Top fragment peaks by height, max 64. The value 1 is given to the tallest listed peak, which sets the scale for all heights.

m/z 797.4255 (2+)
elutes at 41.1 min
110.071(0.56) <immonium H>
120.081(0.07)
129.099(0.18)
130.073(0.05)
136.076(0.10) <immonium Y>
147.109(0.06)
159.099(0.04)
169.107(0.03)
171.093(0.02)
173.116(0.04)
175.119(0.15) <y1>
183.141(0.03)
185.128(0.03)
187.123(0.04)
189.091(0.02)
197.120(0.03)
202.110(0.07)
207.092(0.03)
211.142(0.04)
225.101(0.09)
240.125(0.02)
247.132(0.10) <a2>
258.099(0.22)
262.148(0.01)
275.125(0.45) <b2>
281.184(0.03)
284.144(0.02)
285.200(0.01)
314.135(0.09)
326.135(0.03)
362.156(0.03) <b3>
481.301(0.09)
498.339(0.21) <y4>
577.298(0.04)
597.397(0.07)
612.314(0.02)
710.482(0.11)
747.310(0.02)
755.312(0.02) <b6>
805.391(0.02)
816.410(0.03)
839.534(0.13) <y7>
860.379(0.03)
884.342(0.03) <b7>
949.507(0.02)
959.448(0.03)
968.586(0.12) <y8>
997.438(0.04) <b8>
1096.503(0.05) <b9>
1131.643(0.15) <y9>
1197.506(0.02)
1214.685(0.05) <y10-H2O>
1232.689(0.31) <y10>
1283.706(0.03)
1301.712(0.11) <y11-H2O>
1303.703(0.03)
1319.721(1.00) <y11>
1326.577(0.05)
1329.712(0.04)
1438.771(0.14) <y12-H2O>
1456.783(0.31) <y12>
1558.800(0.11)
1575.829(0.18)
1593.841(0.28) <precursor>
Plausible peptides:
* HHSTYEELVPLIR: almost certain, 99%
Precursor error: +3.4 ppm
Intensity explained: 66%
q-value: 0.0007

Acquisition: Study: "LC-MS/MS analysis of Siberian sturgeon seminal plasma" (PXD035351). Sample organism: Acipenser baerii. Conditions of this sample: material: seminal plasma; treatment: LH-RH injection. Protease for the digest: trypsin. Instrument = Orbitrap Exploris 480.